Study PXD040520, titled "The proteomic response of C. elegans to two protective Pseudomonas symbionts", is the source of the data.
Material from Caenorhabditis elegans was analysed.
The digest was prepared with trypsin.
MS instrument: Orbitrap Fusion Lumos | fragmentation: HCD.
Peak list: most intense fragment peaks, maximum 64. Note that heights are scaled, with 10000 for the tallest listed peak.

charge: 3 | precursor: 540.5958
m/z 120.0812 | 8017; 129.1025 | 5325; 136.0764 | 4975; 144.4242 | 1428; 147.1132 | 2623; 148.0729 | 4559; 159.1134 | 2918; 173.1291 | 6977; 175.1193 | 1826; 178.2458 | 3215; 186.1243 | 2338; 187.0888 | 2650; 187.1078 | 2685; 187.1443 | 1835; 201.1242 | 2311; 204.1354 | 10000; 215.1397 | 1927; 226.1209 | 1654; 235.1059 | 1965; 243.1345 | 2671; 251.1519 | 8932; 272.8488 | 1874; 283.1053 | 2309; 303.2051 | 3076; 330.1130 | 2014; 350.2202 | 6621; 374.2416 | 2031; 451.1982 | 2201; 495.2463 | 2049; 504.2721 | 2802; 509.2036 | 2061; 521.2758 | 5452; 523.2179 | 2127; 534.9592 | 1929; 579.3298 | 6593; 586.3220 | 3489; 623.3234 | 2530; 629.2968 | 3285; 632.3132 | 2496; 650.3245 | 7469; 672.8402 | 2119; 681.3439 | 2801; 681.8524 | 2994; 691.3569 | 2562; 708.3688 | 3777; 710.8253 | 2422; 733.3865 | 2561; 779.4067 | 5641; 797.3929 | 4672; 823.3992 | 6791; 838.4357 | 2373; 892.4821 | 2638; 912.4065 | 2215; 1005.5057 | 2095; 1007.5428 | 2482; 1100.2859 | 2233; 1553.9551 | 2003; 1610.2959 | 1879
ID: IHVTQEDFEM(ox)AVGK
Estimated probability: 99%
Runners-up: n/a
PTMs: oxidation on M10
Elemental formula: C70H110N18O24S
Monoisotopic mass: 1618.7661 Da
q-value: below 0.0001
Fragment annotation:
- y2, 204.14
- b2, 251.15
- imm(F), 120.08
- y6, 650.32
- int(VT-CO), 173.13
- b7, 823.40
- b3, 350.22
- b5, 579.33
- y5, 521.28
- y1-H2O, 129.10
- y7, 797.39
- b6, 708.37
- y6-CH4SO, 586.32
- y3, 303.21
- y2-NH3, 187.11
- y1, 147.11
- b6-NH3, 691.36
- y6-H2O, 632.31
- y2-H2O, 186.12
- int(VT), 201.12
- y8, 912.41
- y4, 374.24